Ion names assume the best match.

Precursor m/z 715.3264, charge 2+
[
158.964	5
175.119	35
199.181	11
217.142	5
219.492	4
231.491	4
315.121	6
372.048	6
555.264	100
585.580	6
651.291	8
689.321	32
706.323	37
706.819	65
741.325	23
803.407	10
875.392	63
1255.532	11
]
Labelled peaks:
175.119 → y1+
199.181 → a2+
555.264 → y4+
689.321 → b6+
706.323 → precursor-H2O++
706.819 → precursor-NH3++
741.325 → y6+
875.392 → b8+
1255.532 → b11+
Potential peptides:
1. IISTHDADHNER plus a sodium ion in place of a proton (+21.982 Da), site not determined [tentative, 40%]
2. another sequence or form [tentative, 60%]
Observed mass: 1428.638 Da

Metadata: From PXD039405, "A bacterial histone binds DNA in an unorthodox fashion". Sample details: organism: Bdellovibrio bacteriovorus; material: cells; extract: whole cell extract; method: Q Exactive, HCD, 120 min gradient. Cleavage enzyme: trypsin. Fragmentation technique: HCD.